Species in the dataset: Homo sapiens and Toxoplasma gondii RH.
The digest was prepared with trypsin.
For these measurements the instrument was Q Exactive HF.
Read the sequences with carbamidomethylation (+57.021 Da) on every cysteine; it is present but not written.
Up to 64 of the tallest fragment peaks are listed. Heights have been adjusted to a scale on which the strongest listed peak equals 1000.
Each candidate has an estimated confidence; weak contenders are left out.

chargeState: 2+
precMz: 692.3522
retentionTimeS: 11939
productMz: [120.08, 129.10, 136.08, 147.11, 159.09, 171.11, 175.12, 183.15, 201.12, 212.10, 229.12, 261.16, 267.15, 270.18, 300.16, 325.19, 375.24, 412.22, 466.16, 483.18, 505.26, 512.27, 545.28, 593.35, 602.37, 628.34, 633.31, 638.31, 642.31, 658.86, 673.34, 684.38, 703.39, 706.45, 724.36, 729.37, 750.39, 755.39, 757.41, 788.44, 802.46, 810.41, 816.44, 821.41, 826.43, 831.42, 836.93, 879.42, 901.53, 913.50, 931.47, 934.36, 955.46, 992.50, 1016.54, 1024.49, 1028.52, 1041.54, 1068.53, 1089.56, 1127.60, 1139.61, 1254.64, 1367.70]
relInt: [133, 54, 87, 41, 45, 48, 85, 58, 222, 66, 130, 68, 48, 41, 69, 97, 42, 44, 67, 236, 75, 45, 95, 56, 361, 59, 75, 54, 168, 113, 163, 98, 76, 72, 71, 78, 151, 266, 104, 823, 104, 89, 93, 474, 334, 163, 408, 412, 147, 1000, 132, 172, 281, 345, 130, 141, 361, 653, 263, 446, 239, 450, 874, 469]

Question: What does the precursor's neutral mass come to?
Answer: 1382.690 Da, where the mass equals 2 times (m/z − 1.00728).

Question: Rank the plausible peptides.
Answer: [Gln->pyro-Glu]-QAANDIWGGLSIR (90%)

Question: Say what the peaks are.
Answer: 1254.64 [y12-H2O+]; 788.44 [y7+]; 602.37 [y6+]; 483.18 [b5+]; 901.53 [y8+]; 1016.54 [y9+]; 175.12 [y1+]; 466.16 [b5-NH3+]; 628.34 [y12-NH3++]; 159.09 [imm. W]; 375.24 [y3+]

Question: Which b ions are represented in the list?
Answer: b5.